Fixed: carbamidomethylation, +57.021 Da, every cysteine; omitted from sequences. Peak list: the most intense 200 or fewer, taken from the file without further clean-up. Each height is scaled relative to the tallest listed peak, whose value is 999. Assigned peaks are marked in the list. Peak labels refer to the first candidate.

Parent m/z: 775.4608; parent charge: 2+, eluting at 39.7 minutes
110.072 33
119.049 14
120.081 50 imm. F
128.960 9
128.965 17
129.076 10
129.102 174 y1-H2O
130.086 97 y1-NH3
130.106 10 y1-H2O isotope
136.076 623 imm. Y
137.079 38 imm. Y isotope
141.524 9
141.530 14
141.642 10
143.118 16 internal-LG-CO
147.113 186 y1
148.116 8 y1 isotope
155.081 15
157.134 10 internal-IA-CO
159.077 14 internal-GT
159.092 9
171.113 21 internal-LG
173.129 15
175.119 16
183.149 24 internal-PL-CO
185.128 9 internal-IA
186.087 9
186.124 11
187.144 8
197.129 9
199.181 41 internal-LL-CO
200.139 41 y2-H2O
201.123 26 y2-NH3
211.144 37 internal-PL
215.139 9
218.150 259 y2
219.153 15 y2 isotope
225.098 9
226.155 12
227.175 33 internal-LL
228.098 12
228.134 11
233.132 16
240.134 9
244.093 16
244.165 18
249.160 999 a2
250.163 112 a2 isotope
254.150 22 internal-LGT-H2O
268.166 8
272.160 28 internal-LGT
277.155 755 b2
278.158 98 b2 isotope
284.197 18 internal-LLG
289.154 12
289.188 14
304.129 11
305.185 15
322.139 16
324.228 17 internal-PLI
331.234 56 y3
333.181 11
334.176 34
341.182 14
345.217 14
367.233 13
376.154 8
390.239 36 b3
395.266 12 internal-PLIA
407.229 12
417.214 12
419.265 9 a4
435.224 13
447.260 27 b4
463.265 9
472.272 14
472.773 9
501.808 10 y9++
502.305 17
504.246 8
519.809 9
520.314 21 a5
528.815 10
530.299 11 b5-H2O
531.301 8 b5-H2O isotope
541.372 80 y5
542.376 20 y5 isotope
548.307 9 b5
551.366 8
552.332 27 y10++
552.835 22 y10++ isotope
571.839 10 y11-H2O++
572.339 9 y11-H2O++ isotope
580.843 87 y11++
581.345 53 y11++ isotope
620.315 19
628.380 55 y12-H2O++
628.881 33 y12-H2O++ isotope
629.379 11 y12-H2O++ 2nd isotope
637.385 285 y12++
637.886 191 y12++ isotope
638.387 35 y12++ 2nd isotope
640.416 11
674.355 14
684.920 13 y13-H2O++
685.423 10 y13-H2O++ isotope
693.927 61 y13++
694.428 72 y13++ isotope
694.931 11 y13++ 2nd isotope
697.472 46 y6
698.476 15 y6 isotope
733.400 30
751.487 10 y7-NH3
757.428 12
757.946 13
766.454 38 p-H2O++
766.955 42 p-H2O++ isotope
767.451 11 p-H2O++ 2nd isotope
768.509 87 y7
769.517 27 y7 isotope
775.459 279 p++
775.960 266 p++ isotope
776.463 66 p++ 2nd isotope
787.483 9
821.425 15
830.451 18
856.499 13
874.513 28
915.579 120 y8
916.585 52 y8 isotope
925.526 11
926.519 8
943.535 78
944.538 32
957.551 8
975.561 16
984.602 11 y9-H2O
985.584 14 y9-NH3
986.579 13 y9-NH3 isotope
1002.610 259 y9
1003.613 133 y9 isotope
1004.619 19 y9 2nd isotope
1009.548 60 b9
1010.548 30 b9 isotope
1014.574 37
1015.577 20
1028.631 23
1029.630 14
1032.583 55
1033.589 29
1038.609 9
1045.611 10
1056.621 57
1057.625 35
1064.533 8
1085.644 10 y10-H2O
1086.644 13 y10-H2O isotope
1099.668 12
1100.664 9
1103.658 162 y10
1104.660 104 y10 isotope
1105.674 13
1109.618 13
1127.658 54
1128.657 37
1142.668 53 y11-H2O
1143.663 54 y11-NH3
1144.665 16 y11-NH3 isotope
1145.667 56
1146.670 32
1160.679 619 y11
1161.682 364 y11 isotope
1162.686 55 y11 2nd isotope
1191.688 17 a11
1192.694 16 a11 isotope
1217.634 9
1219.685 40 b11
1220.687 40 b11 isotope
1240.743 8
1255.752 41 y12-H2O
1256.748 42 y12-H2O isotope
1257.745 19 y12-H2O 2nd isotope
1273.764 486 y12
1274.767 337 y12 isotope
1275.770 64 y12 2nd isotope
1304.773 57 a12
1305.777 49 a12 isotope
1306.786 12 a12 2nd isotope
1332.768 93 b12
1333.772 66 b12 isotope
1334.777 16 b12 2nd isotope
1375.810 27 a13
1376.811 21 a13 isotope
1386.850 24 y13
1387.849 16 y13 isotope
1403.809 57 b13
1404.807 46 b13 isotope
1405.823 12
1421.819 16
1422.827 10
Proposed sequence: YLLGTSFARPLIAK
Certainty: 99%
Modified residues: none; Mass error: +2.7 ppm; Cleavages seen: 12 of 13; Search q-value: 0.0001; Observed mass: 1548.907 Da

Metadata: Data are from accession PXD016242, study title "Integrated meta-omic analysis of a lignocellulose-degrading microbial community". Sample conditions: organism: SEM1b microbial consortium (Ruminiclostridium thermocellum, Coprothermobacter proteolyticus, Methanothermobacter thermautotrophicus and others); material: cells from culture; medium: spruce cellulose medium; time: 23 h. Proteins were proteolysed with trypsin. Instrument = Q Exactive; fragmentation = HCD.